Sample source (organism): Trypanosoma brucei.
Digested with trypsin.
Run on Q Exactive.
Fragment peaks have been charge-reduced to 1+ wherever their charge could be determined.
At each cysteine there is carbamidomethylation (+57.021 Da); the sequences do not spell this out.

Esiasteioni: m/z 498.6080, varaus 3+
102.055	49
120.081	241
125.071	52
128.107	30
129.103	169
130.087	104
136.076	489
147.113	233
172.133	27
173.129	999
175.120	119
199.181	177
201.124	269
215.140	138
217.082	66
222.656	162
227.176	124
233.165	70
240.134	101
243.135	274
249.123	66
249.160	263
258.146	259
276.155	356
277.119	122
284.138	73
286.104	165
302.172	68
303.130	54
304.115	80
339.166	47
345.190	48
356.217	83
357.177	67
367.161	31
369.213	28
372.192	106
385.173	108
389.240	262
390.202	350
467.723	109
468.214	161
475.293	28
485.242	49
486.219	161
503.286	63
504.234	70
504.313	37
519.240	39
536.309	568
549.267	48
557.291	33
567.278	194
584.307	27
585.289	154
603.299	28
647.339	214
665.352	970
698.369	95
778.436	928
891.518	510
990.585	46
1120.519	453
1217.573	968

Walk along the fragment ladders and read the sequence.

Precursor m/z 498.6080, charge 3+, neutral mass 1492.802 Da.

y-ion ladder, read starting at the C-terminus, from H2O plus a proton (19.018):
y1 147.113: +128.095 = K
y2 276.155: +129.042 = E
y3 389.240: +113.085 = L/I
y4 536.309: +147.069 = F
y5 665.352: +129.043 = E
y6 778.436: +113.084 = L/I
y7 891.518: +113.082 = L/I
y8 990.585: +99.067 = V
Last y -> MH+ (whole peptide): 503.22 = a gap that this step does not resolve

Starting from a proton (1.007), the b series reads from the N-terminus:
b2 201.124: +200.117 = a gap that fits L/I + S, or T + V (order open)
b3 302.172: +101.048 = T
b5 504.234: +202.062 = a gap that fits A + M, or D + S (order open)
b6 603.299: +99.065 = V

Partial sequence: [200.117 Da]T[202.062 Da]VLLEFLEK. Each L may be isoleucine.

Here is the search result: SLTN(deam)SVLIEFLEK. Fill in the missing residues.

Gap 200.117 -> SL (200.116)
Gap 202.062 -> N(deam)S (202.059)
Calculated mass 1492.802 Da; observed 1492.802 Da.

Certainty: 95%
Marked peaks:
a2	173.129
y5	665.352
y6	778.436
y4	536.309
y7	891.518
y2	276.155
int(IEF)	390.202
int(IE)	243.135
b2	201.124
y3	389.240
y2-18	258.146
imm F	120.081
y1	147.113
int(LI-28)	199.181
y1-18	129.103
int(TN(deam)S-18)	286.104
b5-18	486.219
b6-18	585.289
int(LT)	215.140
int(LI)	227.176
int(EF)	277.119
int(IEF-18)	372.192
y1-17	130.087
b7-18	698.369
int(LIE)	356.217
int(TN(deam)S)	304.115
b5	504.234
b3	302.172
int(TN(deam))	217.082
int(EF-28)	249.123
int(LIEF)	503.286
imm E	102.055
y8	990.585
b6	603.299